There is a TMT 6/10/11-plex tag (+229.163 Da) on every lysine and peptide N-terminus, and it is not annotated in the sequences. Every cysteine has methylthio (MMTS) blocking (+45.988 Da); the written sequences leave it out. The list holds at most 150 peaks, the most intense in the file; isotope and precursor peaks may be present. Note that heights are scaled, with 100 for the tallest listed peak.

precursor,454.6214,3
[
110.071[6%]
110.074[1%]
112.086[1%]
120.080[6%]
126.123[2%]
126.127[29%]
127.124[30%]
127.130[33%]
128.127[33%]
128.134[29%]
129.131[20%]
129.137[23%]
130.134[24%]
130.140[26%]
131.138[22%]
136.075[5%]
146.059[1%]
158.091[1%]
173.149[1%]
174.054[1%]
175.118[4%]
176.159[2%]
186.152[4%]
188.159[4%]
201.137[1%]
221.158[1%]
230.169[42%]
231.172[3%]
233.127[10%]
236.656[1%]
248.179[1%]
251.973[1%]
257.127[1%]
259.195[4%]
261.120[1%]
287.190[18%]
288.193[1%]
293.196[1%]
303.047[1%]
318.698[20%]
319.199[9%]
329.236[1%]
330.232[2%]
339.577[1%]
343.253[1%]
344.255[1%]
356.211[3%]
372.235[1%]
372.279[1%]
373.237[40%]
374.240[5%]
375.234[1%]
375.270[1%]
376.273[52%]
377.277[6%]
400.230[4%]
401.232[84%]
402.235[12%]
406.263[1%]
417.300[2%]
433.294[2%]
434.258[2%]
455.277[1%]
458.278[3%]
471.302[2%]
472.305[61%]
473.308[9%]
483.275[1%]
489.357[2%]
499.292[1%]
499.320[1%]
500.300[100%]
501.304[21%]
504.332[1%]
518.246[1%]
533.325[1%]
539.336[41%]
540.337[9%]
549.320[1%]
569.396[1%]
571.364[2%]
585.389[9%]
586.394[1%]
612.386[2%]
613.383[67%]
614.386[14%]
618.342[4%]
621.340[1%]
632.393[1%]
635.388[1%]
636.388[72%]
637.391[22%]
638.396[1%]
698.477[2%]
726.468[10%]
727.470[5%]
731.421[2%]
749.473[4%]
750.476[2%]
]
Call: GNVIIPYK [almost certain]
PTMs: only the fixed ones
Chemical formula: C59[13C]8H110N12[15N]2O15
Calculated monoisotopic mass: 1360.8484 Da
Error: -4.4 ppm
Bonds covered: 7 of 7
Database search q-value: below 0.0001
Neutral mass: 1360.842 Da
Stretches of unproven order: none
Peak assignments:
- tag reporter, 126.123
- tag reporter, 126.127
- tag reporter, 127.124
- tag reporter, 127.130
- tag reporter, 128.127
- tag reporter, 128.134
- tag reporter, 129.131
- tag reporter, 129.137
- tag reporter, 130.134
- tag reporter, 130.140
- tag reporter, 131.138
- imm(Y), 136.075
- whole tag, 230.169
- whole tag+i, 231.172
- internal PY-CO, 233.127
- a(1), 259.195
- internal PY, 261.120
- b(1), 287.190
- b(1)+i, 288.193
- y(3)²⁺, 318.698
- y(3)²⁺+i, 319.199
- a(2), 373.237
- a(2)+i, 374.240
- y(1), 376.273
- y(1)+i, 377.277
- b(2), 401.232
- b(2)+i, 402.235
- a(3), 472.305
- a(3)+i, 473.308
- b(3)-NH3, 483.275
- b(3), 500.300
- b(3)+i, 501.304
- y(2), 539.336
- y(2)+i, 540.337
- a(4), 585.389
- a(4)+i, 586.394
- b(4), 613.383
- b(4)+i, 614.386
- y(3), 636.388
- y(3)+i, 637.391
- y(3)+2i, 638.396
- a(5), 698.477
- b(5), 726.468
- b(5)+i, 727.470
- y(4), 749.473
- y(4)+i, 750.476

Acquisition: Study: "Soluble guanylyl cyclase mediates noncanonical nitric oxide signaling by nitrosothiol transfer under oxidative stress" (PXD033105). The study covers Mus musculus and Rattus norvegicus. Proteolysis was carried out with trypsin. Instrument of acquisition: Q Exactive HF.